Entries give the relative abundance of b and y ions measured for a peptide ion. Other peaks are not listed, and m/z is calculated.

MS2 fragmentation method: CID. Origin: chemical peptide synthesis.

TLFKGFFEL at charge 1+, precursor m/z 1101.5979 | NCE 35
(362.207, 6) (b3); (490.302, 9) (b4); (547.324, 13) (b5);
(694.392, 53) (b6); (740.398, 53) (y6); (841.461, 69) (b7);
(887.466, 60) (y7); (970.503, 100) (b8); (1000.550, 3) (y8)

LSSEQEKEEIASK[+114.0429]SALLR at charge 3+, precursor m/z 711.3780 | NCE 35
(288.155, 16) (b3); (401.287, 39) (y3); (417.198, 7) (b4);
(444.767, 44) (y7 2+); (466.222, 2) (b8 2+); (472.324, 36) (y4);
(480.285, 40) (y8 2+); (530.743, 16) (b9 2+); (536.827, 16) (y9 2+);
(545.257, 4) (b5); (559.356, 100) (y5); (587.285, 14) (b10 2+);
(601.349, 14) (y10 2+); (622.804, 5) (b11 2+); (666.320, 8) (b12 2+);
(674.299, 26) (b6); (729.917, 4) (y12 2+); (787.389, 30) (b13 2+);
(794.439, 10) (y13 2+); (801.494, 28) (y6); (802.394, 15) (b7);
(830.905, 5) (b14 2+); (858.468, 18) (y14 2+); (866.423, 18) (b15 2+);
(888.526, 57) (y7); (922.989, 18) (y15 2+); (931.437, 8) (b8);
(959.563, 60) (y8); (966.505, 45) (y16 2+); (979.507, 40) (b17 2+);
(1010.021, 23) (y17 2+); (1060.479, 29) (b9); (1072.647, 3) (y9);
(1173.563, 28) (b10); (1201.690, 1) (y10); (1244.600, 23) (b11);
(1330.733, 1) (y11); (1331.633, 7) (b12)

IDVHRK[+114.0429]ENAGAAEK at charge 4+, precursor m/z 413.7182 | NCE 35
(147.113, 3) (y1); (174.100, 3) (y3 2+); (209.618, 4) (y4 2+);
(229.118, 6) (b2); (238.129, 4) (y5 2+); (273.648, 3) (y6 2+);
(276.155, 3) (y2); (347.193, 29) (y3); (369.528, 3) (b8 3+);
(393.207, 35) (b9 3+); (395.190, 2) (y8 2+); (418.230, 9) (y4);
(435.893, 15) (b11 3+); (442.229, 6) (y11 3+); (459.573, 3) (b12 3+);
(475.251, 75) (y5); (496.767, 2) (b7 2+); (502.587, 3) (b13 3+);
(513.594, 100) (y13 3+); (546.288, 3) (y6); (553.789, 12) (b8 2+);
(589.307, 12) (b9 2+); (594.310, 1) (y10 2+); (617.818, 8) (b10 2+);
(653.337, 5) (b11 2+); (688.855, 2) (b12 2+)

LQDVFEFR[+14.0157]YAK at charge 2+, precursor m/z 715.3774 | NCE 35
(218.150, 2) (y2); (242.150, 17) (b2); (357.177, 39) (b3);
(381.213, 8) (y3); (414.224, 2) (y6 2+); (456.245, 10) (b4);
(487.758, 6) (y7 2+); (525.274, 2) (b8 2+); (537.293, 35) (y8 2+);
(551.330, 14) (y4); (594.806, 49) (y9 2+); (603.314, 6) (b5);
(606.806, 3) (b9 2+); (642.325, 5) (b10 2+); (658.835, 27) (y10 2+);
(698.398, 90) (y5); (732.356, 2) (b6); (827.441, 39) (y6);
(879.425, 3) (b7); (974.509, 100) (y7); (1049.542, 10) (b8);
(1073.578, 37) (y8); (1188.605, 66) (y9); (1212.605, 8) (b9);
(1283.642, 24) (b10)

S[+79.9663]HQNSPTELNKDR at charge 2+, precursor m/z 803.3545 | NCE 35
(290.146, 5) (y2); (305.065, 9) (b2); (418.241, 4) (y3);
(433.123, 3) (b3); (532.284, 9) (y4); (537.716, 2) (b9 2+);
(547.166, 4) (b4); (587.297, 1) (y10 2+); (634.198, 10) (b5);
(645.368, 16) (y5); (651.326, 18) (y11 2+); (716.299, 4) (b12 2+);
(719.855, 100) (y12 2+); (731.251, 5) (b6); (774.410, 5) (y6);
(875.458, 2) (y7); (961.341, 4) (b8); (972.511, 30) (y8);
(1059.543, 21) (y9); (1074.425, 4) (b9); (1173.586, 36) (y10);
(1188.468, 2) (b10); (1301.644, 13) (y11); (1316.563, 7) (b11);
(1431.590, 9) (b12)

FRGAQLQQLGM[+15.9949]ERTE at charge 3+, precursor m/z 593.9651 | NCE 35
(203.108, 7) (y3 2+); (249.108, 5) (y2); (304.177, 2) (b2);
(337.193, 6) (b6 2+); (341.147, 2) (y5 2+); (361.198, 1) (b3);
(369.658, 3) (y6 2+); (401.222, 19) (b7 2+); (405.209, 7) (y3);
(426.200, 15) (y7 2+); (432.235, 3) (b4); (465.251, 33) (b8 2+);
(490.229, 16) (y8 2+); (521.793, 100) (b9 2+); (534.252, 14) (y4);
(550.304, 12) (b10 2+); (554.259, 5) (y9 2+); (560.294, 10) (b5);
(610.801, 3) (y10 2+); (623.822, 7) (b11 2+); (673.378, 13) (b6);
(674.830, 7) (y11 2+); (681.287, 13) (y5); (688.343, 14) (b12 2+);
(710.348, 2) (y12 2+); (738.309, 89) (y6); (738.859, 34) (y13 2+);
(766.394, 21) (b13 2+); (801.437, 13) (b7); (816.910, 25) (y14 2+);
(851.393, 27) (y7); (929.495, 9) (b8); (979.451, 16) (y8);
(1042.579, 3) (b9); (1107.510, 1) (y9)

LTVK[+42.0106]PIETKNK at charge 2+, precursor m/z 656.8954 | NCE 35
(215.139, 3) (b2); (261.156, 3) (y2); (314.207, 2) (b3);
(389.251, 2) (y3); (412.250, 4) (b7 2+); (415.243, 2) (y7 2+);
(484.313, 19) (b4); (490.298, 10) (y4); (500.295, 23) (y8 2+);
(549.830, 19) (y9 2+); (581.366, 1) (b5); (583.843, 3) (b10 2+);
(600.353, 18) (y10 2+); (619.341, 6) (y5); (694.450, 1) (b6);
(732.425, 2) (y6); (823.492, 4) (b7); (829.478, 100) (y7);
(924.540, 1) (b8); (999.583, 14) (y8); (1052.635, 4) (b9);
(1098.652, 6) (y9); (1166.678, 2) (b10)

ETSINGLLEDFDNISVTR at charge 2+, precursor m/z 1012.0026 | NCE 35
(375.235, 9) (y3); (431.214, 2) (b4); (462.267, 60) (y4);
(545.257, 4) (b5); (575.351, 12) (y5); (602.278, 2) (b6);
(654.825, 1) (y11 2+); (689.394, 28) (y6); (715.362, 8) (b7);
(739.878, 1) (y13 2+); (796.899, 10) (y14 2+); (804.421, 34) (y7);
(828.446, 10) (b8); (853.441, 8) (y15 2+); (896.957, 13) (y16 2+);
(947.481, 3) (y17 2+); (951.489, 31) (y8); (957.489, 11) (b9);
(1066.516, 76) (y9); (1072.516, 9) (b10); (1195.559, 100) (y10);
(1219.584, 7) (b11); (1308.643, 90) (y11); (1334.611, 8) (b12);
(1421.727, 11) (y12); (1448.654, 4) (b13); (1478.749, 30) (y13);
(1561.738, 20) (b14); (1592.792, 32) (y14); (1648.770, 5) (b15);
(1747.839, 7) (b16); (1848.886, 4) (b17)

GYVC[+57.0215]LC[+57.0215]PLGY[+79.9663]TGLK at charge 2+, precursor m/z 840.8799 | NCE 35
(260.197, 1) (y2); (317.218, 2) (y3); (320.160, 4) (b3);
(418.266, 7) (y4); (464.731, 1) (y8 2+); (480.191, 6) (b4);
(544.746, 5) (y9 2+); (593.275, 22) (b5); (601.288, 2) (y10 2+);
(661.296, 7) (y5); (681.303, 59) (y11 2+); (718.317, 26) (y6);
(730.838, 37) (y12 2+); (753.306, 36) (b6); (812.369, 5) (y13 2+);
(831.401, 14) (y7); (928.454, 100) (y8); (963.443, 15) (b8);
(1020.464, 5) (b9); (1088.485, 77) (y9); (1201.569, 26) (y10);
(1263.494, 8) (b10); (1361.599, 13) (y11); (1364.542, 3) (b11);
(1421.563, 2) (b12); (1534.647, 6) (b13)

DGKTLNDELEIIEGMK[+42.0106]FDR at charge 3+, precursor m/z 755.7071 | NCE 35
(290.146, 13) (y2); (301.151, 3) (b3); (304.164, 1) (y4 2+);
(369.684, 4) (y5 2+); (398.195, 5) (y6 2+); (402.198, 1) (b4);
(437.214, 42) (y3); (462.716, 8) (y7 2+); (493.743, 1) (b9 2+);
(515.282, 4) (b5); (519.258, 11) (y8 2+); (558.264, 11) (b10 2+);
(575.800, 5) (y9 2+); (607.320, 38) (y4); (614.806, 42) (b11 2+);
(629.325, 3) (b6); (640.321, 5) (y10 2+); (671.348, 39) (b12 2+);
(696.863, 4) (y11 2+); (735.870, 69) (b13 2+); (738.360, 43) (y5);
(744.352, 31) (b7); (764.380, 9) (b14 2+); (795.382, 100) (y6);
(818.898, 1) (y13 2+); (829.901, 22) (b15 2+); (873.395, 7) (b8);
(875.919, 12) (y14 2+); (914.953, 59) (b16 2+); (924.424, 46) (y7);
(932.461, 6) (y15 2+); (982.985, 7) (y16 2+); (986.479, 8) (b9);
(988.488, 44) (b17 2+); (1037.508, 20) (y8); (1046.001, 40) (b18 2+);
(1047.033, 14) (y17 2+); (1075.544, 2) (y18 2+); (1115.521, 19) (b10);
(1150.593, 4) (y9); (1228.606, 16) (b11); (1341.690, 5) (b12);
(1470.732, 1) (b13); (1658.794, 1) (b15)

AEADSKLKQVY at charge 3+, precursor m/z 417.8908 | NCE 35
(182.081, 5) (y1); (201.087, 14) (b2); (272.124, 1) (b3);
(387.151, 6) (b4); (409.208, 2) (y3); (433.261, 22) (y7 2+);
(490.774, 5) (y8 2+); (526.293, 100) (y9 2+); (535.796, 12) (b10 2+);
(590.814, 13) (y10 2+); (650.387, 1) (y5)